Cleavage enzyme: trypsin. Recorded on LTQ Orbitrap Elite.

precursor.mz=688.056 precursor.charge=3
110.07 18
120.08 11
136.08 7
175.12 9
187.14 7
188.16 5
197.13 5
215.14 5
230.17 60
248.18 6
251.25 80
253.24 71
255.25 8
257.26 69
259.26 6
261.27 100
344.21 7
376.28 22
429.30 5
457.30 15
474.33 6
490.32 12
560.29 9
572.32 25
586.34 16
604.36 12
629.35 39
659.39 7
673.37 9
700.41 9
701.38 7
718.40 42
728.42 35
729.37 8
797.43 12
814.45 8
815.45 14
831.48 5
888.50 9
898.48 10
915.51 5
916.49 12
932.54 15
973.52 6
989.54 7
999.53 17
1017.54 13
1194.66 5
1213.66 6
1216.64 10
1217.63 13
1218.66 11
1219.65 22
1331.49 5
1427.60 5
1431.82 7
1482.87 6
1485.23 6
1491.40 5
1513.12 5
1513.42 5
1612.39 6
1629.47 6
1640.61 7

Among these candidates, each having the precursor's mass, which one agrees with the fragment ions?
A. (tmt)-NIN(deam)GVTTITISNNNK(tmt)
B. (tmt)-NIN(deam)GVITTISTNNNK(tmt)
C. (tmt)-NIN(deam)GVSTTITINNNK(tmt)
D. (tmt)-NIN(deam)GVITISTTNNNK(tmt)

Answer: C
Matched b and y ions: 9 for A, 9 for B, 14 for C and 9 for D.

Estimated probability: 99%
Annotated peaks: 376.28 (y1) | 490.32 (y2) | 604.36 (y3) | 718.40 (y4) | 831.48 (y5) | 932.54 (y6) | 344.21 (b1) | 457.30 (b2) | 572.32 (b3) | 629.35 (b4) | 728.42 (b5) | 815.45 (b6) | 916.49 (b7) | 1017.54 (b8) | 701.38 (y4-NH3) | 814.45 (y5-NH3) | 915.51 (y6-NH3) | 797.43 (b6-H2O) | 898.48 (b7-H2O) | 999.53 (b8-H2O) | 1213.66 (b10-H2O) | 429.30 (a2) | 700.41 (a5) | 888.50 (a7) | 989.54 (a8) | 230.17 (tag ion)